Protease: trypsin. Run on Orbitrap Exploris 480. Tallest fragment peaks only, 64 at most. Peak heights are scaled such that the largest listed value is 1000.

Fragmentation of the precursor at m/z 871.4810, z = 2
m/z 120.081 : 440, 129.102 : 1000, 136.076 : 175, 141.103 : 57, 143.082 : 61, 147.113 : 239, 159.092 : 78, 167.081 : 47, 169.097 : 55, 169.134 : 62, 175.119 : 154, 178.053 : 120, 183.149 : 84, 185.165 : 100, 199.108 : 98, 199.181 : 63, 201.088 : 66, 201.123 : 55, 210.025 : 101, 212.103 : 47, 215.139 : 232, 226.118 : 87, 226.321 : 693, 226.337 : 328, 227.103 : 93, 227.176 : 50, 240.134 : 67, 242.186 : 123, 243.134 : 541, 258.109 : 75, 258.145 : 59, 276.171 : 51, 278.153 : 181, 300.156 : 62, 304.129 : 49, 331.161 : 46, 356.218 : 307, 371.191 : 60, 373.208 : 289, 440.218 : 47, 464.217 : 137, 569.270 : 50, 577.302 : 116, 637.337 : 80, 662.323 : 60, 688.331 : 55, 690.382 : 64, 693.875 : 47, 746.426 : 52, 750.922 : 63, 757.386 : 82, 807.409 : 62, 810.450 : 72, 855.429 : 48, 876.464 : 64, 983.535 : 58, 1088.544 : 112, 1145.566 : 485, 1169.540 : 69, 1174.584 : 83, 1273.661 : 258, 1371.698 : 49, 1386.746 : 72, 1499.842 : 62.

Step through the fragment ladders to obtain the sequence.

For the precursor at m/z 871.4810 in charge state 2+, the neutral mass is 1740.947 Da.

y ladder (C-terminus first), start = water + proton (19.018):
y1 147.113: +128.095 = K
y2 278.153: +131.040 = M
y(n) 464.217: +186.064 = possibly W, or A + D, or E + G
y(n) 577.302: +113.085 = L/I
y(n) 690.382: +113.080 = L/I
y(n) 876.464: +186.082 = W
y(n) 1088.544: +212.080 = possibly D + P
y(n) 1145.566: +57.022 = G
y(n) 1273.661: +128.095 = K
y(n) 1386.746: +113.085 = L/I
From the last y ion up to MH+: 355.21 = unidentified residues

Reading the b ions from the N-terminus, with a proton (1.007) as the start:
b2 243.134: +242.127 = possibly E + L/I, or K + N
b3 356.218: +113.084 = L/I

These steps get as far as [gap 242.127]LLKG[gap 212.080]WLL[gap 186.064]MK, leaving the gaps open. L stands for leucine or isoleucine, which have the same mass.

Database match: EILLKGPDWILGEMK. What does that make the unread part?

EI accounts for the 242.127 gap (calc. 242.127).
PD accounts for the 212.080 gap (calc. 212.080).
GE accounts for the 186.064 gap (calc. 186.064).
Its calculated mass is 1740.948 Da, and the precursor gives 1740.947.

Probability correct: 99%
Peak labels:
129.10	y1-H2O
147.11	y1
159.09	imm W
215.14	a2
243.13	b2
278.15	y2
300.16	internal-LGE
356.22	b3
464.22	y4
577.30	y5
637.34	y11(2+)
690.38	y6
693.88	y12(2+)
876.46	y7
1088.54	y9
1145.57	y10
1273.66	y11
1386.75	y12